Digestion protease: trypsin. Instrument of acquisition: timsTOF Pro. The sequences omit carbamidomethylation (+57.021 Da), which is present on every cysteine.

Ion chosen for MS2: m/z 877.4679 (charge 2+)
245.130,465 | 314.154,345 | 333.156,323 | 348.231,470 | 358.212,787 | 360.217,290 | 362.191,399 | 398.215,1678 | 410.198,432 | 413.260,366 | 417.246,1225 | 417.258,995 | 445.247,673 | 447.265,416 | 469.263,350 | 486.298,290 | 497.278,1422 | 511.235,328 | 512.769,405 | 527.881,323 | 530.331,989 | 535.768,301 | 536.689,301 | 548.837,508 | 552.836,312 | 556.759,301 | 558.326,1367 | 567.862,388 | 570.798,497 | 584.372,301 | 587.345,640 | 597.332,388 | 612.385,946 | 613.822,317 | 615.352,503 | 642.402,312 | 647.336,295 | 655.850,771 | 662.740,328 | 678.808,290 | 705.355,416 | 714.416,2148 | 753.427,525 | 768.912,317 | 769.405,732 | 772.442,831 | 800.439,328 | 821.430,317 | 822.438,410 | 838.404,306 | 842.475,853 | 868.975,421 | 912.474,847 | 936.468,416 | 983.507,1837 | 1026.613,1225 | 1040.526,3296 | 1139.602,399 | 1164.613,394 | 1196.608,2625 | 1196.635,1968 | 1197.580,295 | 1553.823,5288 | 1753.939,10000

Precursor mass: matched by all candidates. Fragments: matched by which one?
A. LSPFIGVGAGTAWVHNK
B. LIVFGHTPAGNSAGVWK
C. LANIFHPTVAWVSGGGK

LSPFIGVGAGTAWVHNK, candidate A. How many b and y ions does each candidate match? 13 for A, 2 for B and 1 for C.

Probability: 0.99
Labelled peaks:
  398.215 y3 +HNK
  497.278 y4 +V
  912.474 y8
  983.507 y9 +A
  1040.526 y10 +G
  1139.602 y11 +V
  1196.608 y12 +G
  1553.823 y15 +PFI
  445.247 b4
  558.326 b5 +I
  615.352 b6 +G
  714.416 b7 +V
  842.475 b9 +GA
  838.404 y7-NH3
  768.912 y15-NH3^2+
  597.332 b6-H2O
  753.427 b8-H2O
  530.331 a5
  868.975 prec-NH3^2+
  1753.939 prec
  245.130 internal PF
  358.212 internal PFI